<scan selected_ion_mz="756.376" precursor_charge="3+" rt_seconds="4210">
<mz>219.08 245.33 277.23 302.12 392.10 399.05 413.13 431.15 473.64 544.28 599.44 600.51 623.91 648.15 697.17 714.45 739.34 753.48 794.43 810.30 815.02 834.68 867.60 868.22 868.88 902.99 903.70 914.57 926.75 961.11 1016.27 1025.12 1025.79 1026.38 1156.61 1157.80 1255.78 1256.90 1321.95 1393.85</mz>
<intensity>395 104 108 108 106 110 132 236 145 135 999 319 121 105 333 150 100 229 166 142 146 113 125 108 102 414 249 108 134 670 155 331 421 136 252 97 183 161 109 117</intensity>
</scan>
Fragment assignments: 599.44: y5; 714.45: y6; 926.75: y8; 1156.61: y10; 1255.78: y11; 697.17: y12(2+); 753.48: y13(2+); 810.30: y14(2+); 867.60: y15(2+); 902.99: y16(2+); 1025.12: y18(2+); 219.08: b2; 1016.27: y18-H2O(2+); 600.51: y5 13C; 1157.80: y10 13C; 1256.90: y11 13C
Rank 1: AFEDADIIHVDDIVDPVRDL (99%)
Modifications: none
Protein match: Obg-like ATPase 1 (YchF1, Q9SA73)
Species: Arabidopsis thaliana
Observed mass: 2266.106 Da

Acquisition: Origin (species): Arabidopsis thaliana. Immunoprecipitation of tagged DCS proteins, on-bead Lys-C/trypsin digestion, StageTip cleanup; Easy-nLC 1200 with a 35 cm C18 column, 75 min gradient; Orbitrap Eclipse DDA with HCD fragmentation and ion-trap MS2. Experimental condition: genotype: DCS4 overexpression (Flag tag); treatment: immunoprecipitation bait DCS4 (Flag tag). Proteolytic enzyme: trypsin. Ions fragmented via HCD. Fragment masses are of low resolution, good to about 0.5 m/z.